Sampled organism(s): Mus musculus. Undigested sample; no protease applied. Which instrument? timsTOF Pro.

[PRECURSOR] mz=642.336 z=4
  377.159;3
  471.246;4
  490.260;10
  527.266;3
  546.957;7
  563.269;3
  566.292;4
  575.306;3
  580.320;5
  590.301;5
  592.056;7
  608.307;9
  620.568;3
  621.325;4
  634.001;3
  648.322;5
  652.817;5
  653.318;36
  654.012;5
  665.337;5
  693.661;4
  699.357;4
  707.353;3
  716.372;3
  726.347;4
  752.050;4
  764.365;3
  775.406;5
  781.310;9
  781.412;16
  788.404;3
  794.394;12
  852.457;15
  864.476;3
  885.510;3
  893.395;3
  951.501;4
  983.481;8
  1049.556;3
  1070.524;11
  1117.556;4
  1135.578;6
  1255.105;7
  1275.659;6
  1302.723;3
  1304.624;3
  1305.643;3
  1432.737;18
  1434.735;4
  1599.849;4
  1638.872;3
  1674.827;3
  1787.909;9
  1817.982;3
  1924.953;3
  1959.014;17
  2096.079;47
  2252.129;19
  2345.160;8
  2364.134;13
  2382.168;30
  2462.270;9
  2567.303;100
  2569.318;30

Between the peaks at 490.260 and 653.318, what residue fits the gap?
The residue mass of tyrosine (Y) is 163.063, which matches the gap of 163.058.

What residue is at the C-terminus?
It is serine (S).

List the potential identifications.
GKEGVHGGGLNKKAYSMAKYLRDS, confident

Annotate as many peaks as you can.
y19 = 2096.079, y5 = 653.318, y21 = 2252.129, y12 = 1432.737, y18 = 1959.014, y6 = 781.412, y7 = 852.457, y22-NH3 = 2364.134, y22^3 = 794.394, y9 = 1070.524, y4 = 490.260, b6 = 608.307, y8 = 983.481, b7 = 665.337, a6 = 580.320, b6-H2O = 590.301, b7-NH3 = 648.322, y11^2 = 652.817, b12-NH3 = 1117.556, y19^3 = 699.357, y17^2 = 951.501, y11 = 1304.624

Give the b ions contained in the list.
b6 and b7.